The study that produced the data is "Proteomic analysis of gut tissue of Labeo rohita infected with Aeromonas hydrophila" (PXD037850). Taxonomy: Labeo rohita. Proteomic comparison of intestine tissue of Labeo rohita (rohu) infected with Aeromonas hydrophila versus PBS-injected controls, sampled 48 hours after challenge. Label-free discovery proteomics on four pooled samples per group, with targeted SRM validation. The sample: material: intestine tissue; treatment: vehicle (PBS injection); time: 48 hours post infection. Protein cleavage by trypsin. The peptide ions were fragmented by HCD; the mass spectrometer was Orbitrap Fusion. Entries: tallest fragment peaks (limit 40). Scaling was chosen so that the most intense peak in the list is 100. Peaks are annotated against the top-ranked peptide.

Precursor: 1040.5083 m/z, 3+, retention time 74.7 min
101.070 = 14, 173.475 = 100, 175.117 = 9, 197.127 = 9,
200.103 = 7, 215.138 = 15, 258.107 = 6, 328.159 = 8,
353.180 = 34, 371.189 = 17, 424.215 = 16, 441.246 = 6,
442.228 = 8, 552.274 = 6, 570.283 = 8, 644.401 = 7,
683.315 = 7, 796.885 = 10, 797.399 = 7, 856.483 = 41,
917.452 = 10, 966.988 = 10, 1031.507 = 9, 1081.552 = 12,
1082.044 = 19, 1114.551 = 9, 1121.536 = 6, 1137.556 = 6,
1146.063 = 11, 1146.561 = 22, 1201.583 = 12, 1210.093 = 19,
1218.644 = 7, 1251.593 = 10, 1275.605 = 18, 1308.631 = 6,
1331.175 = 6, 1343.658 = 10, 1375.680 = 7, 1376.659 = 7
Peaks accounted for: y1 +R (175.117), y6 (644.401), y8 +PD (856.483), y11 +M[+15.9949]SK (1218.644), y14++ +QMD (796.885), y16++ +QI (917.452), y17++ +V (966.988), y19++ +TQ (1081.552), y20++ +E (1146.063), y21++ +Q (1210.093), y22++ +M (1275.605), b3 +ELQ (371.189), b4 +A (442.228), b5 +Q (570.283), y20-NH3++ (1137.556), y21-NH3++ (1201.583), b3-H2O (353.180), b4-H2O (424.215), b5-H2O (552.274), b6-H2O (683.315), a2 (215.138), internal QA (200.103), internal QE (258.107), internal QAQ (328.159), imm. Q (101.070), y19++ isotope (1082.044), y20++ isotope (1146.561)
Sequences that fit:
- ELQAQMQETQVQIQMDM[+15.9949]SKPDLTAALR | highly likely
Mass error: -2.1 ppm